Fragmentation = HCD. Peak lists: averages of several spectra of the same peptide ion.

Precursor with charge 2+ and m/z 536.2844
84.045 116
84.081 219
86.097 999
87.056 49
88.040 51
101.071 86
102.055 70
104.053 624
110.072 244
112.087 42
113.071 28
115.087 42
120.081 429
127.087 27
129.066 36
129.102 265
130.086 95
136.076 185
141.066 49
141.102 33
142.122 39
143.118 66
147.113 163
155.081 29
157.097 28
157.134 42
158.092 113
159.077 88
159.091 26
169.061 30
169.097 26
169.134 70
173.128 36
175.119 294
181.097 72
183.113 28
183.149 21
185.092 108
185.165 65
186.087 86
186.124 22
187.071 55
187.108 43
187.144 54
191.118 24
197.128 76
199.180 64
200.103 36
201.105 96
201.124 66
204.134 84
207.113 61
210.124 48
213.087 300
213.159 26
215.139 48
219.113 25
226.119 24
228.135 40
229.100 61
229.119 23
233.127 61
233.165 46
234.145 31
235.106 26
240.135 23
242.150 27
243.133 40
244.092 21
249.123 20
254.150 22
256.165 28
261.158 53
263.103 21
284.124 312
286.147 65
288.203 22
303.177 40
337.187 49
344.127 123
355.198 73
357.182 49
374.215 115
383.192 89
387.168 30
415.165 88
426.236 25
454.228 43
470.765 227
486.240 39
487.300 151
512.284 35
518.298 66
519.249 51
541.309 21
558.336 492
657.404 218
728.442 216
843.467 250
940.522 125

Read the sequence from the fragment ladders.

For the precursor at m/z 536.2844 in charge state 2+, the neutral mass is 1070.554 Da.

The y series is read from the C-terminus and starts from water plus a proton (19.018):
y1 175.119: +156.101 = R
y2 303.177: +128.058 = Q
y3 374.215: +71.038 = A
y4 487.300: +113.085 = L/I
y5 558.336: +71.036 = A
y6 657.404: +99.068 = V
y7 728.442: +71.038 = A
y8 843.467: +115.025 = D
y9 940.522: +97.055 = P
Spacing between the final y ion and MH+: 131.04 = M

b ladder (N-terminus first), start = proton (1.007):
b2 229.100: +228.093 = maybe D + L/I, or E + V, or M + P, or N + N; order not shown
b3 344.127: +115.027 = D
b4 415.165: +71.038 = A

Assigned peptide MPDAVALAQR, theoretical mass 1070.554 Da. The steps do not tell L from I, so the letters chosen there are not shown by the ladders.

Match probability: 0.99
What each peak is:
  84.045 Imm-Q-NH3
  86.097 Imm-L/I
  88.040 Imm-D
  101.071 Imm-Q
  104.053 Imm-M
  112.087 Imm-R-NH3
  158.092 y1-NH3
  159.077 int. DA-CO
  175.119 y1
  185.092 int. PD-CO
  187.071 int. DA
  200.103 int. AQ
  201.105 a2
  213.087 int. PD
  229.100 b2
  242.150 int. AVA
  256.165 int. ALA
  284.124 int. PDA
  286.147 y2-NH3
  303.177 y2
  344.127 b3
  357.182 int. DAVA
  374.215 y3
  383.192 int. PDAV
  387.168 a4
  415.165 b4
  454.228 int. PDAVA
  470.765 y9²⁺
  487.300 y4
  541.309 y5-NH3
  558.336 y5
  657.404 y6
  728.442 y7
  843.467 y8
  940.522 y9